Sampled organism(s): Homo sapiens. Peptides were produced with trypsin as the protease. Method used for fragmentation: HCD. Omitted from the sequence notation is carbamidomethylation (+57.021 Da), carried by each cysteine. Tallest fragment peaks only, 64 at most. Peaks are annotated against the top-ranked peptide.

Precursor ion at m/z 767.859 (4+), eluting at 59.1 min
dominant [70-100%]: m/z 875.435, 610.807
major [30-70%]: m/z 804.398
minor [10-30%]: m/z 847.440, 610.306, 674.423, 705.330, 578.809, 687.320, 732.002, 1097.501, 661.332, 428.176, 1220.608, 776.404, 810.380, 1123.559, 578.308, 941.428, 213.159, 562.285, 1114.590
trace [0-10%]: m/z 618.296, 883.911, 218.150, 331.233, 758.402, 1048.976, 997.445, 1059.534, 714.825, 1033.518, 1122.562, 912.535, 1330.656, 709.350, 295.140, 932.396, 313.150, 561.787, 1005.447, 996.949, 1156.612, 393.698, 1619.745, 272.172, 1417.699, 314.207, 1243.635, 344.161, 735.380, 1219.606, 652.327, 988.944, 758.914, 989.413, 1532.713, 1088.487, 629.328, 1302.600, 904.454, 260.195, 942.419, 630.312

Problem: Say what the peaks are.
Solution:
218.150: y(2) +AK
331.233: y(3) +I
674.423: y(6) +PFV
912.535: y(8) +TH
1114.590: y(10) +SD
1243.635: y(11) +E
1330.656: y(12) +S
1417.699: y(13) +S
709.350: y(13)(2+)
1532.713: y(14) +D
1619.745: y(15) +S
810.380: y(15)(2+)
883.911: y(16)(2+) +F
941.428: y(17)(2+) +N[Deamidated]
1005.447: y(18)(2+) +Q
1048.976: y(19)(2+) +S
1097.501: y(20)(2+) +P
732.002: y(20)(3+)
618.296: b(5)
705.330: b(6) +S
804.398: b(7) +V
875.435: b(8) +A
1059.534: b(10) +PS
1302.600: b(12) +QN[Deamidated]
314.207: y(3)-17
996.949: y(18)-17(2+)
1088.487: y(20)-18(2+)
687.320: b(6)-18
344.161: b(6)-18(2+)
393.698: b(7)-18(2+)
776.404: a(7)
847.440: a(8)
213.159: VI internal
295.140: PSQ-18 internal
313.150: PSQ internal
428.176: PSQN[Deamidated] internal
997.445: y(18)-17(2+)+i

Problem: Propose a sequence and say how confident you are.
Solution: RGQFESVAPSQN[Deamidated]FSDSSESDTHPFVIAK, probability 0.90; RGQFESVAPSQ[Deamidated]NFSDSSESDTHPFVIAK, probability 0.10

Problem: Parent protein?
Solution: Versican core protein (VCAN, P13611), residues 1431 to 1458.

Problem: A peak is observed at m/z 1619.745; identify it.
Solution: The ion y(15) gives the peak at m/z 1619.745; it corresponds to the last 15 residues (SDSSESDTHPFVIAK), charge 1+.

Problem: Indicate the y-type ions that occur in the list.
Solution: y2, y3, y6, y8, y10, y11, y12, y13, y14, y15, y16, y17, y18, y19 and y20.